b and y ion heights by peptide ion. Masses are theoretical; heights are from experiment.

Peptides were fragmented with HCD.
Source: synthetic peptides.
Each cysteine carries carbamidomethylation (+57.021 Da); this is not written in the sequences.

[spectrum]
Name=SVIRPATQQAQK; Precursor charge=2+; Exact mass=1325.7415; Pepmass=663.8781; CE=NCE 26
Product m/z  norm. int.         ion
-----------------------------------
    147.113          63          y1
    187.108          20          b2
    275.171          51          y2
    300.192           4          b3
    346.208          47          y3
    456.293          51          b4
    474.267          17          y4
    491.277          47        b9++
    526.796          57       b10++
    570.828           6       y10++
    590.825          23       b11++
    725.430          17          b7
    853.489          41          b8
    871.463          59          y8
    981.548          60          b9
   1052.585         100         b10
   1180.643          91         b11

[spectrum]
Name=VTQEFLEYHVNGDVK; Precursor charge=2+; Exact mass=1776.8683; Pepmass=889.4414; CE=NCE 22
Product m/z  norm. int.         ion
-----------------------------------
    147.113          17          y1
    201.123           9          b2
    246.181          82          y2
    329.182           5          b3
    418.230          11          y4
    458.225          31          b4
    532.273          27          y5
    587.299           8       y10++
    605.293          23          b5
    631.341          26          y6
    660.833           9       y11++
    718.377          22          b6
    725.354          12       y12++
    766.854          13       b13++
    768.400          56          y7
    789.383         100       y13++
    816.389          14       b14++
    839.907          73       y14++
    847.420          32          b7
    931.463          67          y8
   1010.483          18          b8
   1060.506          75          y9
   1147.542          21          b9
   1173.590          72         y10
   1246.610          25         b10
   1320.658          67         y11
   1360.653          12         b11
   1449.701          27         y12
   1532.702          85         b13
   1577.759          11         y13
   1631.770          18         b14

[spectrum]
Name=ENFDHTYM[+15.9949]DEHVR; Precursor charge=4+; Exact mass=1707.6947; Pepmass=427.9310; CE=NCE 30
Product m/z  norm. int.         ion
-----------------------------------
    175.119          64          y1
    206.127          59        y3++
    219.110           7       y5+++
    270.648          64        y4++
    274.187          77          y2
    328.162          22        y5++
    401.679          46        y6++
    401.845          79       y9+++
    411.246         100          y3
    440.188          83      y10+++
    483.211          82        y7++
    489.210          67      y11+++
    533.735          49        y8++
    540.289          46          y4
    602.264          27        y9++
    655.316          63          y5
    659.778          14       y10++
    802.351          19          y6
   1066.462           5          y8

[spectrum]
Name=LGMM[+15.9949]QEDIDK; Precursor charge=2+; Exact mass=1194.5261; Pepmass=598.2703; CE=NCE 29
Product m/z  norm. int.         ion
-----------------------------------
    147.113          40          y1
    171.113          24          b2
    262.140          62          y2
    302.153          23          b3
    375.224          33          y3
    447.697          47        y7++
    449.189          16          b4
    490.251          36          y4
    513.218          76        y8++
    541.728          22        y9++
    577.247           6          b5
    619.293          42          y5
    706.290           6          b6
    747.352          69          y6
    821.317          24          b7
    894.387          87          y7
    934.401           6          b8
   1025.428          25          y8
   1049.428           6          b9
   1082.449         100          y9

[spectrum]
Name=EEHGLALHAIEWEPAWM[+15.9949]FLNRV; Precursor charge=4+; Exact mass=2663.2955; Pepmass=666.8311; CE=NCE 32
Product m/z  norm. int.         ion
-----------------------------------
    388.230          12          y3
    398.213           7        y6++
    479.741          23        b9++
    491.252           8        y7++
    501.314          35          y4
    536.283          11       b10++
    575.297          10        y9++
    600.804          32       b11++
    648.383         100          y5
    693.844          30       b12++
    750.378          31          b7
    758.365          53       b13++
    795.418          50          y6
    842.410          31       b15++
    981.497          23          y7
   1071.558          13         b10

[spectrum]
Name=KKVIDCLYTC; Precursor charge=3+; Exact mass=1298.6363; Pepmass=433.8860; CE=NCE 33
Product m/z  norm. int.         ion
-----------------------------------
    129.102          12        b2++
    179.048         100          y1
    257.197           3          b2
    280.096          13          y2
    292.692           1        b5++
    356.266           3          b3
    372.707           4        b6++
    429.249           5        b7++
    469.350           3          b4
    510.781           1        b8++
    561.305           1        b9++
    584.377           2          b5
    744.407           6          b6
    857.491           7          b7
   1020.555           2          b8

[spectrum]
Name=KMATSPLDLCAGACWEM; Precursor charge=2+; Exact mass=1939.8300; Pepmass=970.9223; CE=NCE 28
Product m/z  norm. int.         ion
-----------------------------------
    150.058          16          y1
    260.143           8          b2
    279.101          34          y2
    331.180          21          b3
    432.228          26          b4
    465.180          47          y3
    519.260          80          b5
    559.273           7       b10++
    594.791           8       b11++
    616.312           8          b6
    623.302          25       b12++
    625.211          35          y4
    658.820          18       b13++
    729.396          37          b7
    824.307          15          y7
    844.423          71          b8
    957.507          68          b9
    984.337          15          y8
   1097.421           6          y9
   1117.538          49         b10
   1188.575          36         b11
   1245.597          30         b12
   1316.634         100         b13
   1422.585          13         y12
   1476.664          83         b14
   1662.744          18         b15

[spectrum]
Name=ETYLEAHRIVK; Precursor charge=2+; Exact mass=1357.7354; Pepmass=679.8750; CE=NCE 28
Product m/z  norm. int.         ion
-----------------------------------
    147.113          74          y1
    246.181          36          y2
    394.161          31          b3
    500.746          43        b8++
    557.288          50        b9++
    564.830          55        y9++
    606.822          92       b10++
    652.425          43          y5
    852.505         100          y7
    965.589          41          y8

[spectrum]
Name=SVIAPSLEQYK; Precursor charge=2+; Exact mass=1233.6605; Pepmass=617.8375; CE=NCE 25
Product m/z  norm. int.         ion
-----------------------------------
    147.113           1          y1
    187.108          27          b2
    300.192          41          b3
    310.176           1          y2
    371.229          19          b4
    432.727          55        y7++
    438.235           1          y3
    468.245           9        y8++
    524.787           5        y9++
    567.277           2          y4
    680.361           1          y5
    767.393           4          y6
    864.446         100          y7
    925.499           1          b9
    935.483          42          y8
   1048.567          29          y9
   1088.562           1         b10

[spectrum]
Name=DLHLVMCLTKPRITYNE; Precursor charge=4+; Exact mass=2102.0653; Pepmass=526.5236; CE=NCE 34
Product m/z  norm. int.         ion
-----------------------------------
    148.060         100          y1
    229.118          12          b2
    240.134           4        b4++
    262.103           2          y2
    366.177          58          b3
    435.204           5        b7++
    479.261          54          b4
    491.746           3        b8++
    510.777           3        y8++
    526.627          14      b13+++
    542.270           3        b9++
    542.278           3      y13+++
    560.309          29      b14+++
    561.301           7        y9++
    578.330          70          b5
    614.664          28      b15+++
    652.678          48      b16+++
    697.858           5       y11++
    709.370          22          b6
    839.960           8       b14++
    869.401          12          b7
    892.452           4          y7
    921.492           4       b15++
    982.485           3          b8

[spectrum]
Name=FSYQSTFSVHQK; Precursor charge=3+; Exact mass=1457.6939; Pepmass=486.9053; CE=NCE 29
Product m/z  norm. int.         ion
-----------------------------------
    147.113         100          y1
    235.108          54          b2
    275.171          23          y2
    299.669           7        y5++
    373.203          26        y6++
    412.230          44          y3
    423.727           7        y7++
    467.243          21        y8++
    511.299          12          y4
    531.272          40        y9++
    598.331          60          y5
    612.804          59       y10++
    656.320          68       y11++
    745.399          39          y6
    846.447          22          y7
    933.479          59          y8
   1061.537           5          y9